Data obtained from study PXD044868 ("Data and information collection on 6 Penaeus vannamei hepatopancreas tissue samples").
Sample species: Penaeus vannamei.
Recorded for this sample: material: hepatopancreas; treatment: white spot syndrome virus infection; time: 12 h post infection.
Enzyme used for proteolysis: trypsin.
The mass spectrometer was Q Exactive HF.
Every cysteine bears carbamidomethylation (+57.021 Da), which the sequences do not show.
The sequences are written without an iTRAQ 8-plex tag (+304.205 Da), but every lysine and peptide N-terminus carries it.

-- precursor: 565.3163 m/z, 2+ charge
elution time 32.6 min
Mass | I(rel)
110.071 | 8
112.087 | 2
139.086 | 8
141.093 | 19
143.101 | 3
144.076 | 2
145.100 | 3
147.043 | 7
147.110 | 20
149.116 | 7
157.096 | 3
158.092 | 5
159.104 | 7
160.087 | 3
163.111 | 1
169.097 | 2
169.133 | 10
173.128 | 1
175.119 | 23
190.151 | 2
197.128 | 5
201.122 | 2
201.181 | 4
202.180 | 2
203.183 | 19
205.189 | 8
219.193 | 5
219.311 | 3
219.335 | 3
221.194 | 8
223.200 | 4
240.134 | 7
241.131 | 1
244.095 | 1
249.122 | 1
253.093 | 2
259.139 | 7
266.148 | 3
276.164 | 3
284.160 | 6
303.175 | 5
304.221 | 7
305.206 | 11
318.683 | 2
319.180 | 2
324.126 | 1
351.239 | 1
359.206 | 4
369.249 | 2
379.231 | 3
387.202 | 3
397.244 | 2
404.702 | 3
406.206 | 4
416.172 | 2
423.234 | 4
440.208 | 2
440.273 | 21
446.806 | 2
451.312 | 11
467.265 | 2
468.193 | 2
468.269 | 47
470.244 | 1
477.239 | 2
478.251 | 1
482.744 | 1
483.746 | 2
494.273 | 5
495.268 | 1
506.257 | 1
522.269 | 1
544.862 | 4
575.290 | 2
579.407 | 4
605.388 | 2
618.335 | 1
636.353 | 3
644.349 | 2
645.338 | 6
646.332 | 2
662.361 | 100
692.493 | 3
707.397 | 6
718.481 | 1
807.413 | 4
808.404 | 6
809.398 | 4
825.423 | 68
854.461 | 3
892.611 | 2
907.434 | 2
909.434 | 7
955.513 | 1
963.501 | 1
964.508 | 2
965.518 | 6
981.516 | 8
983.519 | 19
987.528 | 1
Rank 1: YPAAFTR
Estimated confidence: probable, 95%
Share of listed intensity explained: 39%; Cleavage: one end was not made by the enzyme; Order taken from the database: P2-A3
What each peak is: y1 +R = 175.119, y2 +T = 276.164, y3 +F = 423.234, y4 +A = 494.273, y6 +PA = 662.361, b1 +Y = 468.269, b3 +PA = 636.353, b4 +A = 707.397, b5 +F = 854.461, b6 +T = 955.513, y1-NH3 = 158.092, y2-NH3 = 259.139, y3-NH3 = 406.206, y4-NH3 = 477.239, y6-H2O = 644.349, y6-NH3 = 645.338, a1 = 440.273, internal PAA = 240.134, internal PAAF = 387.202, imm R-NH3 = 112.087